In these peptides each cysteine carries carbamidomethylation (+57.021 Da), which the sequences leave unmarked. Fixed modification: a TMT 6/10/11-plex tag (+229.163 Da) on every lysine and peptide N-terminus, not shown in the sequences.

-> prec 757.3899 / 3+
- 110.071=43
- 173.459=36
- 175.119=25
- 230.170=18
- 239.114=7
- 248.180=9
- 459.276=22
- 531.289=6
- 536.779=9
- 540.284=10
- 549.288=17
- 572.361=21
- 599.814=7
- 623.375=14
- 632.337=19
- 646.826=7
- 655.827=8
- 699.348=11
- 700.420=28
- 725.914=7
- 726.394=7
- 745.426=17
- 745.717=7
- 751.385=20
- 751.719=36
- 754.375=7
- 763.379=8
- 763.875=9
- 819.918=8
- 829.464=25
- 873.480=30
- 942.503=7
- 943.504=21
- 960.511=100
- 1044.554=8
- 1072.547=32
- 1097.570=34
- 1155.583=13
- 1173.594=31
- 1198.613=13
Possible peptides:
1. TQLQENETHSQLTNLER: 99%
Mods: only the fixed ones
Molecular formula: C91[13C]4H157N28[15N]O35
Bond coverage: 13 of 16
Source protein: Intraflagellar transport protein 74 homolog (IFT74, Q96LB3)
Precursor neutral mass: 2269.148 Da
Identified fragments:
imm(H) 110.071
y1 175.119
cleaved tag 230.170
internal-TH 239.114
b2 459.276
y4 531.289
y9-H2O^2 540.284
y9^2 549.288
b3 572.361
y10^2 599.814
y5 632.337
b9-H2O^2 646.826
b9^2 655.827
b10^2 699.348
b4 700.420
y6 745.426
precursor-H2O^3 751.385
precursor-NH3^3 751.719
b11-H2O^2 754.375
b11^2 763.379
b11^2+i 763.875
b12^2 819.918
b5 829.464
y7 873.480
y8-H2O 942.503
b6 943.504
y8 960.511
a7 1044.554
b7 1072.547
y9 1097.570
b8-H2O 1155.583
b8 1173.594
y10 1198.613

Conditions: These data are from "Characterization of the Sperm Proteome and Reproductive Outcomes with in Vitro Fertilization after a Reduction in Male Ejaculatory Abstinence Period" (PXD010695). Source species: Homo sapiens. Conditions of this sample: material: sperm from semen; clinical group: normal. Digest: trypsin. How were the spectra acquired? On Orbitrap Fusion, using HCD.